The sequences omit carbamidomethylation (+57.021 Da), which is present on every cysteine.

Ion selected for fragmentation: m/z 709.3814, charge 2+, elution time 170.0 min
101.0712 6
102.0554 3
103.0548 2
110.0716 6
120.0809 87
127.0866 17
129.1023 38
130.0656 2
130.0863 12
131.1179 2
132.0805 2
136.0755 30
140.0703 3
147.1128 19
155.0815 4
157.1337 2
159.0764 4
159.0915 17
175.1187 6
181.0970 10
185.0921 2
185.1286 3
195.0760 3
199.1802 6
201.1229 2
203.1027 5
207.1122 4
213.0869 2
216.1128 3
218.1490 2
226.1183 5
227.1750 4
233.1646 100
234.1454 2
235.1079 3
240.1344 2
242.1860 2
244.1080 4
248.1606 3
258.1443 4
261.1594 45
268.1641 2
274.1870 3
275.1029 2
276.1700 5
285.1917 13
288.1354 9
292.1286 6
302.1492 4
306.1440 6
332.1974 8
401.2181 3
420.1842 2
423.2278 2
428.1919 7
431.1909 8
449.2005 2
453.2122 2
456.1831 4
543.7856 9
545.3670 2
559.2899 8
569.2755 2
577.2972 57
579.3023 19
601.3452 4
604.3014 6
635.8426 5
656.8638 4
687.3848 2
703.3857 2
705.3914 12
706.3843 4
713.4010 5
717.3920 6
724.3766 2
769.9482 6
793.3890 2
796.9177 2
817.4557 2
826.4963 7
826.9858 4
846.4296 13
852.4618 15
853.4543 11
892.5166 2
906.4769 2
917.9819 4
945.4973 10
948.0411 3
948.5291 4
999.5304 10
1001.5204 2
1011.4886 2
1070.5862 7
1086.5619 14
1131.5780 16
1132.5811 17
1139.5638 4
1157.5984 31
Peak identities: 147.1128 -> y1 +K | 423.2278 -> y3 +FE | 577.2972 -> y5 +PG | 705.3914 -> y6 +K | 852.4618 -> y7 +F | 999.5304 -> y8 +F | 1086.5619 -> y9 +S | 543.7856 -> y9 2+ | 1157.5984 -> y10 +A | 579.3023 -> y10 2+ | 635.8426 -> y11 2+ +I | 261.1594 -> b2 +FI | 332.1974 -> b3 +A | 129.1023 -> y1-H2O | 130.0863 -> y1-NH3 | 258.1443 -> y2-H2O | 559.2899 -> y5-H2O | 687.3848 -> y6-H2O | 401.2181 -> b4-H2O | 233.1646 -> a2 | 127.0866 -> PG-CO internal | 155.0815 -> PG internal | 157.1337 -> IA-CO internal | 159.0764 -> AS internal | 185.1286 -> IA internal | 207.1122 -> SF-CO internal | 235.1079 -> SF internal | 276.1700 -> FK internal | 288.1354 -> ASF-H2O internal | 302.1492 -> PGF internal | 306.1440 -> ASF internal | 431.1909 -> PGFE internal | 453.2122 -> ASFF internal | 102.0554 -> E immonium | 120.0809 -> F immonium
Proposed sequence: FIASFFKPGFEK
Conf.: near certain, 99%
Could also be: none close
Mods: none | Molecular formula: C72H100N14O16 | Share of listed intensity explained: 64% | Protein match: Zinc finger C3H1 domain-containing protein (ZFC3H1, O60293) | Position in protein: 1696-1707 | Protein's organism: Homo sapiens | Observed mass: 1416.748 Da

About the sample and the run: Origin (species): Homo sapiens. The sample: strain: LoVo. enzyme=trypsin. Precursor fragmentation: HCD.